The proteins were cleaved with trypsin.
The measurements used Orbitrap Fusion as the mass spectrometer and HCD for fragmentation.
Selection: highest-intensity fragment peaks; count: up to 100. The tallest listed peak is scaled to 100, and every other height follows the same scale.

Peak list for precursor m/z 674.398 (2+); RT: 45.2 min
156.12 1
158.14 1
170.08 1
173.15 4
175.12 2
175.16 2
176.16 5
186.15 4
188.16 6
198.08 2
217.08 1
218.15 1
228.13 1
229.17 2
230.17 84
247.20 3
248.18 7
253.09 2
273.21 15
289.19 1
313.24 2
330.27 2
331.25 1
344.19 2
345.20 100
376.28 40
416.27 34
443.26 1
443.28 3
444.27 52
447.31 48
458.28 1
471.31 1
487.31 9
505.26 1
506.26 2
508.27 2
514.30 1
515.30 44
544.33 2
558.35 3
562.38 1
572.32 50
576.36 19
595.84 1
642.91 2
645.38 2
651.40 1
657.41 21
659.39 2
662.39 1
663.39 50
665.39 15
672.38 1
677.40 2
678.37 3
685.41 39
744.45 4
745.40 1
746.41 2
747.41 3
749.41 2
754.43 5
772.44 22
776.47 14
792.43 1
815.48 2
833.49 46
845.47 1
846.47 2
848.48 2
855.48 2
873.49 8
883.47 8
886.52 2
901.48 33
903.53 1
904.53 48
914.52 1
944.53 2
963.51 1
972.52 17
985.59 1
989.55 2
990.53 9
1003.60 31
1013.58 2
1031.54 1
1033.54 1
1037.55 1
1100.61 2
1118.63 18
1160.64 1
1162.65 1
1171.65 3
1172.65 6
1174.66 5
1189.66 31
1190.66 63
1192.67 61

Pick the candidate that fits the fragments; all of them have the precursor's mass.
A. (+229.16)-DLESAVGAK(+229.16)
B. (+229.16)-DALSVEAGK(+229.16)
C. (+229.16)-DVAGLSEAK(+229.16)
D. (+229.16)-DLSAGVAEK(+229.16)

C
How many b and y ions match? 8 for A, 4 for B, 16 for C and 7 for D.

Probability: 99%
Identified fragments: 376.28 y1 | 447.31 y2 | 576.36 y3 | 663.39 y4 | 776.47 y5 | 833.49 y6 | 904.53 y7 | 1003.60 y8 | 345.20 b1 | 444.27 b2 | 515.30 b3 | 572.32 b4 | 685.41 b5 | 772.44 b6 | 901.48 b7 | 972.52 b8 | 558.35 y3-18 | 645.38 y4-18 | 815.48 y6-18 | 886.52 y7-18 | 985.59 y8-18 | 754.43 b6-18 | 883.47 b7-18 | 416.27 a2 | 487.31 a3 | 544.33 a4 | 657.41 a5 | 744.45 a6 | 873.49 a7 | 944.53 a8 | 665.39 parent-18^2 | 217.08 internal SE | 228.13 internal VAG | 230.17 intact tag